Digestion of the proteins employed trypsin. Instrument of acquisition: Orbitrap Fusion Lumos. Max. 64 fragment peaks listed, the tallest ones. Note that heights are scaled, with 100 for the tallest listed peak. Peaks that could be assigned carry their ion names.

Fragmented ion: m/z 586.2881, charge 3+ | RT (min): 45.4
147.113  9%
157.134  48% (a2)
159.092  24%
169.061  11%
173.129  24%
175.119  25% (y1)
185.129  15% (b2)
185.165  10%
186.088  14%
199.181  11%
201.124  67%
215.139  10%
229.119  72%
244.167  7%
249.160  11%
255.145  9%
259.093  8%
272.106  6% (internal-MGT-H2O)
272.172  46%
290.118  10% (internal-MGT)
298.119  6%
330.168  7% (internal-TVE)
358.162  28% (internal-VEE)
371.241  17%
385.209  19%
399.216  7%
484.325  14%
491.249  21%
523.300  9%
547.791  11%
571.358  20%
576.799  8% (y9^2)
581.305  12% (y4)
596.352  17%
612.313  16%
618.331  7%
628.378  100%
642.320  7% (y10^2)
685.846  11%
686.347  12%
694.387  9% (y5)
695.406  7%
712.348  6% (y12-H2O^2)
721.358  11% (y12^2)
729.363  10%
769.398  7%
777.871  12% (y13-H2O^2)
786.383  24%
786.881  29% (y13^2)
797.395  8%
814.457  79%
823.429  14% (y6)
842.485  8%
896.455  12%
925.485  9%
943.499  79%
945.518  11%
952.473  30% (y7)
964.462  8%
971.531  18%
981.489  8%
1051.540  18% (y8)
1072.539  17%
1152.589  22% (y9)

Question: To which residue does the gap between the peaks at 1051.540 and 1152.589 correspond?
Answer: Spacing 101.049 -> threonine (T), residue mass 101.048.

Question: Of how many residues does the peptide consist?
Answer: It has 15 residues.

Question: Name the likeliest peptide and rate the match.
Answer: AIMGTMTVEEIYKDR
ID confidence: good, 90%

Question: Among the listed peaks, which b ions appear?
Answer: b2.

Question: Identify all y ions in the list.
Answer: y1, y4, y5, y6, y7, y8, y9, y10, y12 and y13.

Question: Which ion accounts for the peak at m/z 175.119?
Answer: m/z 175.119 is y1: the last residue (R), charge 1+.